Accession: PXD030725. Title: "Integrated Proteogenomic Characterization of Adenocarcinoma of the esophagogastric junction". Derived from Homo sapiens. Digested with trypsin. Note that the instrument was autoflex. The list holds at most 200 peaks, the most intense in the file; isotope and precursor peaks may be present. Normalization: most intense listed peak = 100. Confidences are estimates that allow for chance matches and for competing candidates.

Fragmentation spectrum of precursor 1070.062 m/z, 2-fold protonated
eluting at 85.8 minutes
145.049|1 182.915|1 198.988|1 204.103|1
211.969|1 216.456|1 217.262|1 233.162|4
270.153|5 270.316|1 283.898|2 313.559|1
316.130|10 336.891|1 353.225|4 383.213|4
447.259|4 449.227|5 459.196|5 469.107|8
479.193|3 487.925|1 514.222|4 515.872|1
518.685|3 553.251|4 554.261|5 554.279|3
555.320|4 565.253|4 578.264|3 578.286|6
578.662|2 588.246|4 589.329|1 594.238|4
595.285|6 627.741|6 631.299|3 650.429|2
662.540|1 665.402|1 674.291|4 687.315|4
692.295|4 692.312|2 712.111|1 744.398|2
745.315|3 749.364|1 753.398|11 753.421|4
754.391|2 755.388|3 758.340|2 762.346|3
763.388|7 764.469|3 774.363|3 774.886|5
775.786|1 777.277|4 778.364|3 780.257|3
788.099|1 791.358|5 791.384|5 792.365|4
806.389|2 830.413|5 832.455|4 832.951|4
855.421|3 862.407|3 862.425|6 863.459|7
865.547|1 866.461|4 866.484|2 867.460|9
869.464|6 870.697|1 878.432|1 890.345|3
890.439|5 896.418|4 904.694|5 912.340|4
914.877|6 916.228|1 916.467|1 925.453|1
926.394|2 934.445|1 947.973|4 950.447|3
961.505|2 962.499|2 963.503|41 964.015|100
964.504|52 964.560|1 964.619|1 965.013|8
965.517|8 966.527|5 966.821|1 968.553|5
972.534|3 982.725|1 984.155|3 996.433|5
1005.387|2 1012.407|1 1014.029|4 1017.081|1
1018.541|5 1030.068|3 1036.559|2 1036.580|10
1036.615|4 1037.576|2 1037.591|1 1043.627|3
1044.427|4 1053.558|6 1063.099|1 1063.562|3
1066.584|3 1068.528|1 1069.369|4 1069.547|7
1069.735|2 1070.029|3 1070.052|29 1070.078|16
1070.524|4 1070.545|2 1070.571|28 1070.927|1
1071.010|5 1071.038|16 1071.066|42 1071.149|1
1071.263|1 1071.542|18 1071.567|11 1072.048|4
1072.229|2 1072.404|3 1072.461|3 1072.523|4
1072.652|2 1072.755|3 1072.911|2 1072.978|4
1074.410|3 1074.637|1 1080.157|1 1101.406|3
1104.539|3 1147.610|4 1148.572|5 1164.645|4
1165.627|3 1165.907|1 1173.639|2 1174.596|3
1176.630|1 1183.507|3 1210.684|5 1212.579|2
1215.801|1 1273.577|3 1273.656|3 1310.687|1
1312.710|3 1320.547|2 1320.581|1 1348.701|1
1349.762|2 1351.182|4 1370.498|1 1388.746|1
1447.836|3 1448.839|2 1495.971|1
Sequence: NVPAM[+15.9949]YVAIQAVLSLYASGR
Chance of being right: 30%
Could also be: none close
Measured neutral mass: 2138.109 Da
Explained peaks: 753.40 is y7, 866.46 is y8, 1036.58 is y10, 1164.65 is y11, 1447.84 is y14, 963.50 is y18^2+, 692.31 is b6, 791.38 is b7, 862.41 is b8, 1174.60 is b11, 1273.66 is b12, 1147.61 is y11-NH3, 674.29 is b6-H2O, 774.36 is b7-NH3, 763.39 is a7, 1037.58 is y10 M+1, 1037.59 is y10 M+1, 1448.84 is y14 M+1